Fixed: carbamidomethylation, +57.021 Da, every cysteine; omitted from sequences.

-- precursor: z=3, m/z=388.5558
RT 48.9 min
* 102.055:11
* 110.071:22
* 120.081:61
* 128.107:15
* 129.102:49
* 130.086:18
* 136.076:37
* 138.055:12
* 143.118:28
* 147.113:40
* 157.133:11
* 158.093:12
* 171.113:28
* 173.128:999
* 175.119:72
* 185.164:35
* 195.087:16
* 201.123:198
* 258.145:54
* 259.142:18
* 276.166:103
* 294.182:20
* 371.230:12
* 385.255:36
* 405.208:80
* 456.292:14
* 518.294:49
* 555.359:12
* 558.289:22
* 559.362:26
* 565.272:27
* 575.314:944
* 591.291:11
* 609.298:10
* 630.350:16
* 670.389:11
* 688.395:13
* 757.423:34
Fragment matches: 175.119 y1+; 385.255 y3+; 456.292 y4+; 555.359 y5+; 670.389 y6+; 757.423 y7+; 609.298 b6+; 158.093 y1-NH3+; 591.291 b6-H2O+; 185.164 a2+; 110.071 Imm-H
Top hit: VLGHSDVAPIR
Estimated probability: 0.90
Modified residues: none; Cleavages seen: 6 of 10; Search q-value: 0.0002; Precursor neutral mass: 1162.646 Da; Residues whose order the peaks leave open: V1-H4, P9-I10

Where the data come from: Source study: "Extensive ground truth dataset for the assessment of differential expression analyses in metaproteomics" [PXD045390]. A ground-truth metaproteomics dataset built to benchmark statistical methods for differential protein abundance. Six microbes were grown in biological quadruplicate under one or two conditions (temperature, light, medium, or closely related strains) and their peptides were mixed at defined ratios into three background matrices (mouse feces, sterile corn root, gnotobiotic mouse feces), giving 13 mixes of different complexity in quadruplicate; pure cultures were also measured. Proteins were digested with trypsin. Instrument = Orbitrap Exploris 480; fragmentation = HCD.